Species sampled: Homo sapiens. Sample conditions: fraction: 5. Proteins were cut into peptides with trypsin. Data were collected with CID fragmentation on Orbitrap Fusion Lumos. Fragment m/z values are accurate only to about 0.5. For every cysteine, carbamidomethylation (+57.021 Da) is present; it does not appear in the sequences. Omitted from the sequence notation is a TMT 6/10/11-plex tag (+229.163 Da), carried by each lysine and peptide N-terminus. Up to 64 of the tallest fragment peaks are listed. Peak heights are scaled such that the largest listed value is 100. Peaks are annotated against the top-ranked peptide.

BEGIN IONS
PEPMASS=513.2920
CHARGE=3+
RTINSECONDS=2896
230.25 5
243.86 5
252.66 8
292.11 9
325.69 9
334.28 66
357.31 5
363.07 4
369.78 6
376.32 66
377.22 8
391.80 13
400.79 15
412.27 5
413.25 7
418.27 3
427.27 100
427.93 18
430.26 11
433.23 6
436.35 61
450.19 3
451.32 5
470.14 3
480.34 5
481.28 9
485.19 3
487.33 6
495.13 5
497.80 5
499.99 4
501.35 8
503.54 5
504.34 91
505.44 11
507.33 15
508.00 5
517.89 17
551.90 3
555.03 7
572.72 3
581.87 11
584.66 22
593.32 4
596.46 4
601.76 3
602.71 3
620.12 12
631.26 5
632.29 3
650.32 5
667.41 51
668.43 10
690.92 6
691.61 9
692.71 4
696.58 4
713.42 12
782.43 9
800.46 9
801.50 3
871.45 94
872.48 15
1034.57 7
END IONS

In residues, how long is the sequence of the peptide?
Peptide length = 10 residues.

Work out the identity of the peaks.
376.32 (y1 +K) | 504.34 (y2 +Q) | 252.66 (y2^2+) | 667.41 (y3 +Y) | 334.28 (y3^2+) | 369.78 (y4^2+ +A) | 555.03 (y8^2+) | 430.26 (b2 +LS) | 713.42 (b5 +PGE) | 357.31 (b5^2+) | 800.46 (b6 +S) | 400.79 (b6^2+) | 871.45 (b7 +A) | 436.35 (b7^2+) | 1034.57 (b8 +Y) | 517.89 (b8^2+) | 581.87 (b9^2+ +Q) | 487.33 (y2-NH3) | 412.27 (b2-H2O) | 782.43 (b6-H2O) | 391.80 (b6-H2O^2+) | 427.27 (b7-H2O^2+) | 507.33 (p-H2O^3+) | 377.22 (y1 isotope) | 505.44 (y2 isotope) | 668.43 (y3 isotope) | 801.50 (b6 isotope) | 872.48 (b7 isotope)

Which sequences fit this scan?
1. LSPGESAYQK	99%